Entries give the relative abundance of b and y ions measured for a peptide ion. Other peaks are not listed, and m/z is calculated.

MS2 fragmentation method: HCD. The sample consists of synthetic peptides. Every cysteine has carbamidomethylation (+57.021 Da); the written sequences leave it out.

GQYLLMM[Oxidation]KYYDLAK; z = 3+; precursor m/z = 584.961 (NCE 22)
147.113, 18 [y1]
186.087, 329 [b2]
218.150, 10 [y2]
331.234, 25 [y3]
349.151, 68 [b3]
446.261, 9 [y4]
450.745, 5 [y7^2+]
462.235, 15 [b4]
491.248, 8 [b8^2+]
524.263, 11 [y8^2+]
575.319, 14 [b5]
589.783, 88 [y9^2+]
609.324, 20 [y5]
646.325, 212 [y10^2+]
654.312, 28 [b10^2+]
702.867, 267 [y11^2+]
772.388, 19 [y6]
784.399, 1000 [y12^2+]

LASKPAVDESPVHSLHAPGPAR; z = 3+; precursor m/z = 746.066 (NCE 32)
175.119, 49 [y1]
185.128, 105 [b2]
497.283, 268 [y5]
521.781, 101 [y10^2+]
568.320, 122 [y6]
619.841, 75 [y12^2+]
663.357, 132 [y13^2+]
666.351, 31 [b13^2+]
705.379, 139 [y7]
727.879, 81 [y14^2+]
785.392, 105 [y15^2+]
818.463, 107 [y8]
834.926, 108 [y16^2+]
834.939, 108 [b16^2+]
870.445, 88 [y17^2+]
870.457, 88 [b17^2+]
905.495, 192 [y9]
918.971, 1000 [y18^2+]
918.984, 1000 [b18^2+]
1026.535, 48 [y20^2+]
1042.554, 115 [y10]
1194.636, 44 [b12]
1238.675, 156 [y12]
1325.707, 44 [y13]

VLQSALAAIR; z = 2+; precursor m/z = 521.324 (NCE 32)
175.119, 112 [y1]
213.160, 323 [b2]
288.203, 62 [y2]
307.703, 8 [y6^2+]
341.218, 93 [b3]
351.219, 2 [y7^2+]
359.240, 194 [y3]
415.248, 51 [y8^2+]
428.250, 18 [b4]
430.277, 403 [y4]
471.790, 20 [y9^2+]
499.287, 15 [b5]
543.361, 350 [y5]
612.372, 2 [b6]
614.398, 312 [y6]
683.409, 32 [b7]
701.430, 1000 [y7]
829.489, 871 [y8]
942.573, 59 [y9]

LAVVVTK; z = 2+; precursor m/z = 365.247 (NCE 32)
147.113, 267 [y1]
185.128, 472 [b2]
223.652, 3 [y4^2+]
248.160, 1000 [y2]
273.186, 7 [y5^2+]
284.197, 56 [b3]
347.229, 654 [y3]
383.265, 14 [b4]
446.297, 383 [y4]
545.366, 427 [y5]
616.403, 454 [y6]

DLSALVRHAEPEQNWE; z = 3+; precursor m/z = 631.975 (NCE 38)
148.060, 678 [y1]
229.118, 560 [b2]
316.150, 220 [b3]
334.140, 214 [y2]
387.187, 175 [b4]
446.754, 86 [b8^2+]
482.272, 144 [b9^2+]
500.271, 123 [b5]
546.793, 469 [b10^2+]
595.320, 173 [b11^2+]
599.340, 21 [b6]
659.841, 306 [b12^2+]
723.870, 207 [b13^2+]
755.441, 215 [b7]
780.892, 187 [b14^2+]
892.500, 142 [b8]
963.537, 267 [b9]
1092.580, 1000 [b10]
1318.675, 101 [b12]
1560.776, 37 [b14]